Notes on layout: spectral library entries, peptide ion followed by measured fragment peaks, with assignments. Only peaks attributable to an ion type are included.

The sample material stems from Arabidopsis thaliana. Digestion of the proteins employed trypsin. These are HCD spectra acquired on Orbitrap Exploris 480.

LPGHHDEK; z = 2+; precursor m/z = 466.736
```text
129.103=17 y1-H2O
130.087=9 y1-NH3
147.113=19 y1
155.082=6 int PG
183.149=9 a2
253.094=6 int HD
258.146=21 y2-H2O
275.126=7 int HH
276.156=18 y2
292.142=5 int PGH
333.156=6 y5(2+)
361.666=9 y6(2+)
391.184=6 y3
401.187=13 y7-H2O(2+)
410.191=100 y7(2+)
447.175=8 int GHHD
528.244=19 y4
544.228=18 int PGHHD
657.312=9 b6
665.308=5 y5
673.271=8 int PGHHDE
722.323=32 y6
801.362=6 y7-H2O
819.372=29 y7
```
Chance of being right: 0.90

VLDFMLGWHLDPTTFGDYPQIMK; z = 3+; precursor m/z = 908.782
```text
120.081=82 Imm-F
129.103=30 y1-H2O
136.076=34 Imm-Y
159.092=17 Imm-W
185.165=100 a2
199.109=20 int PT
213.160=40 b2
226.119=40 int PQ
278.155=20 y2
328.187=32 b3
339.204=26 int PQI
391.240=20 y3
394.145=28 int DFM
507.227=18 int LDFM
616.350=77 y5
779.412=34 y6
951.464=47 y8
1060.015=19 y18(2+)
1199.578=21 y10
1397.683=62 y12
1626.805=18 b14
```
Chance of being right: 0.99

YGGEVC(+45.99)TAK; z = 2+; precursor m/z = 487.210
```text
129.103=6 y1-H2O
130.087=2 y1-NH3
136.076=100 Imm-Y
147.114=6 y1
187.072=2 int GE
193.098=6 a2
200.140=2 y2-H2O
218.151=3 y2
221.093=9 b2
244.094=4 int GGE
251.054=1 int C(+45.99)T
278.114=2 b3
319.199=7 y3
343.163=2 int GGEV
468.197=10 y4
567.265=7 y5
696.310=2 y6
753.330=11 y7
792.342=2 y8-H2O
810.351=35 y8
```
Chance of being right: 0.99

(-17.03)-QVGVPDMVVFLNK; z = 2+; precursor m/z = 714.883
```text
120.081=37 Imm-F
129.103=100 y1-H2O
147.114=7 y1
183.113=9 a2
211.109=13 b2
244.130=6 y2-NH3
261.156=20 y2
268.130=7 b3
339.204=74 a4
344.129=30 int PDM
367.199=11 b4
374.241=12 y3
443.197=35 int VPDM
521.309=26 y4
531.789=12 y9(2+)
542.264=24 int PDMVV
620.380=18 y5
689.336=21 int PDMVVF
719.448=8 y6
850.486=17 y7
965.520=13 y8
1062.569=70 y9
```
Chance of being right: 0.99

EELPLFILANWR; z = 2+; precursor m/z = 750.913
```text
120.081=6 Imm-F
175.119=9 y1
183.150=42 int LP-CO
211.145=41 int LP
231.098=32 a2
233.165=4 int LF-CO
241.082=19 b2-H2O
243.135=2 int EL
259.093=67 b2
261.161=3 int LF
324.229=2 int LPL
354.166=3 b3-H2O
358.213=25 int PLF
361.200=5 y2
372.177=6 b3
374.245=3 int LFI
451.220=7 b4-H2O
458.216=7 y3-NH3
469.229=3 b4
471.298=7 int LPLF
475.243=11 y3
546.279=28 y4
564.305=4 b5-H2O
565.330=6 y9(2+)
582.311=2 b5
584.382=4 int PLFIL
659.364=50 y5
729.383=4 b6
772.448=48 y6
902.493=3 y7-NH3
919.517=68 y7
1032.603=24 y8
1112.632=3 y9-NH3
1129.655=100 y9
1242.738=6 y10
```
Chance of being right: 0.99